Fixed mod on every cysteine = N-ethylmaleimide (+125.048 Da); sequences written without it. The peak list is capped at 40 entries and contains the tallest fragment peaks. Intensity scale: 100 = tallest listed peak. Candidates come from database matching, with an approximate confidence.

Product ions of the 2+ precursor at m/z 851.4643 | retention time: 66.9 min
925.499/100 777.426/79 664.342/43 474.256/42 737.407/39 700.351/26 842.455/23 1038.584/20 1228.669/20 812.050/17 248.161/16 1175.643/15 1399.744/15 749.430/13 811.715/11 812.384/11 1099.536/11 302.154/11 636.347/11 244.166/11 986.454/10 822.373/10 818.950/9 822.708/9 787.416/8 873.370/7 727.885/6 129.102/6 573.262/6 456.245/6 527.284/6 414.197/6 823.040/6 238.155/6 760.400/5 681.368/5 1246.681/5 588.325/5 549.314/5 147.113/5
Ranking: {"LDLNAHIPKPEPETK": "99%"}
Modifications: none
Bonds covered: 9 of 14
Precursor neutral mass: 1700.914 Da
Ion assignments: 129.102 [y1-H2O+] | 147.113 [y1+] | 248.161 [y2+] | 414.197 [DLNA internal] | 456.245 [b4+] | 474.256 [y4+] | 527.284 [b5+] | 588.325 [y10++] | 636.347 [a6+] | 664.342 [b6+] | 700.351 [y6+] | 727.885 [b13++] | 737.407 [y13++] | 749.430 [a7+] | 760.400 [b7-NH3+] | 777.426 [b7+] | 842.455 [precursor-H2O++] | 925.499 [y8+] | 1038.584 [y9+] | 1175.643 [y10+] | 1228.669 [b11+] | 1246.681 [y11+]

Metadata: Sample: Drosophila melanogaster. Experimental condition: strain: S2R+; material: cells; silac mix: Hakai knockdown (heavy) vs lacZ control knockdown (light), forward. The peptides come from proteins digested with trypsin. Run on Q Exactive Plus, fragmented with HCD.